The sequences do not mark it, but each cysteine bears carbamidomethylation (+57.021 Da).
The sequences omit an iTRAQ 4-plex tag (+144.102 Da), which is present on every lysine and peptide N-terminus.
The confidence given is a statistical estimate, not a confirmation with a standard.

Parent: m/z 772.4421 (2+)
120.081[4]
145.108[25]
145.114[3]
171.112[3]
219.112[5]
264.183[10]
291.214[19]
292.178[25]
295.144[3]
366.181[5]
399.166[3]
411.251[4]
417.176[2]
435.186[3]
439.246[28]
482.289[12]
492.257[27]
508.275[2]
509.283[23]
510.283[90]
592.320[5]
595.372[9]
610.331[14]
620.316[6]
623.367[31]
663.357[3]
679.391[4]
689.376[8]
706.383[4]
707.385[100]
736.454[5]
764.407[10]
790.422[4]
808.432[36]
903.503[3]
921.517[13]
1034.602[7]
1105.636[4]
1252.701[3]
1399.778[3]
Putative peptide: FFALLTPTW[+31.9898]K, 0.90
Molecular formula: C71[13C]6H114N14[15N]2O17
Calculated monoisotopic mass: 1542.8690 Da
Mass error: +0.4 ppm
Share of listed intensity explained: 91%
Bonds covered: 9 of 9
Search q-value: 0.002
Protein: Acrosin-binding protein (Acrbp, Q3V140)
Residues: 45-54
Species: Mus musculus
Neutral mass: 1542.870 Da
Order not fixed by the main ion series: none
Annotated peaks:
120.081[4] Imm-F
145.108[25] intact tag
145.114[3] unknown
171.112[3] unknown
219.112[5] int. FA
264.183[10] a1
291.214[19] y1
292.178[25] b1
295.144[3] unknown
366.181[5] unknown
399.166[3] int. PTW[+31.9898]-H2O
411.251[4] a2
417.176[2] int. PTW[+31.9898]
435.186[3] unknown
439.246[28] b2
482.289[12] a3
492.257[27] y2-NH3
508.275[2] unknown
509.283[23] y2
510.283[90] b3
592.320[5] y3-H2O
595.372[9] a4
610.331[14] y3
620.316[6] unknown
623.367[31] b4
663.357[3] unknown
679.391[4] unknown
689.376[8] y4-H2O
706.383[4] unknown
707.385[100] y4
736.454[5] b5
764.407[10] unknown
790.422[4] y5-H2O
808.432[36] y5
903.503[3] y6-H2O
921.517[13] y6
1034.602[7] y7
1105.636[4] y8
1252.701[3] y9
1399.778[3] unknown

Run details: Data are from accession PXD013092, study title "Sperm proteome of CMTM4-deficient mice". Sample source (organism): Mus musculus. Experimental condition: material: sperm; itraq mix: Cmtm4 knockout and wild type. For digestion, trypsin was used. Measured on Q Exactive.